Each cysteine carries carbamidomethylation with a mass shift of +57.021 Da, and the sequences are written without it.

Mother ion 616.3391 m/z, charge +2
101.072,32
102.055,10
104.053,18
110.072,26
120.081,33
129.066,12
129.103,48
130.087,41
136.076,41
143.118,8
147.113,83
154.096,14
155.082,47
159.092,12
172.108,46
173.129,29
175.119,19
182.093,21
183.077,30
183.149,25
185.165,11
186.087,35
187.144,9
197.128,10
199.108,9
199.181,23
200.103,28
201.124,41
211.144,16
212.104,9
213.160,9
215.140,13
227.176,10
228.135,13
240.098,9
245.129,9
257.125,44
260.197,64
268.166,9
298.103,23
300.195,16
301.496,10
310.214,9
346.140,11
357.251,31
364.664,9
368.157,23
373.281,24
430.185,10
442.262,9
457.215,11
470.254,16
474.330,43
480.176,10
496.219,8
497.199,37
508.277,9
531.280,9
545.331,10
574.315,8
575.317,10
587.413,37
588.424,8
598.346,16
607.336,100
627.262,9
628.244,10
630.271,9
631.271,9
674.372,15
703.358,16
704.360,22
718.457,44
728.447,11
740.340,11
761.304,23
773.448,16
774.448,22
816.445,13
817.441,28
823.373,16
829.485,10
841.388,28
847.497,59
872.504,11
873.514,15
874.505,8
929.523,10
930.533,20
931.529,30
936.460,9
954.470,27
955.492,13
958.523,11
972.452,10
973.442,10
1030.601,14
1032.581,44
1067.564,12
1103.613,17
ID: QAGQEMLTILK
ID confidence: 99%
Next best: -
Monoisotopic mass: 1230.6642 Da
Mass error: -0.5 ppm
Matched intensity: 55%
Source protein: Methyltransferase HEMK2 (N6AMT1, A0A8V0Y587)
Position in protein: 230-240
Neutral mass: 1230.664 Da
Stretches of unproven order: none
Labelled peaks: 147.113 = y1, 260.197 = y2, 373.281 = y3, 474.330 = y4, 587.413 = y5, 718.457 = y6, 847.497 = y7, 1032.581 = y9, 1103.613 = y10, 200.103 = b2, 257.125 = b3, 129.103 = y1-H2O, 130.087 = y1-NH3, 829.485 = y7-H2O, 958.523 = y8-NH3, 508.277 = y9-NH3++, 182.093 = b2-H2O, 183.077 = b2-NH3, 240.098 = b3-NH3, 368.157 = b4-NH3, 496.219 = b5-H2O, 497.199 = b5-NH3, 627.262 = b6-H2O, 628.244 = b6-NH3, 740.340 = b7-H2O, 841.388 = b8-H2O, 954.470 = b9-H2O, 1067.564 = b10-H2O, 101.072 = a1, 172.108 = a2, 607.336 = prec-H2O++, 129.066 = internal AG, 186.087 = internal GQ, 187.144 = internal LT-CO, 197.128 = internal LT-H2O, 199.181 = internal IL-CO, 215.140 = internal LT, 227.176 = internal IL, 102.055 = E immonium, 104.053 = M immonium

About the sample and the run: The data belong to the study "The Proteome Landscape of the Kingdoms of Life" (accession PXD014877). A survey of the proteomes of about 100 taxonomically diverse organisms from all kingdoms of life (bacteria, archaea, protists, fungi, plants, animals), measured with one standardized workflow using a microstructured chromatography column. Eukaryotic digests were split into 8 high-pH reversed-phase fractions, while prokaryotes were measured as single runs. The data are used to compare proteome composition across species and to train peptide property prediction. Conditions of this sample: organism: Gallus gallus; fraction: high-pH fraction 7. Digestion of the proteins employed trypsin. Tandem mass spectra were obtained on Q Exactive by means of HCD fragmentation.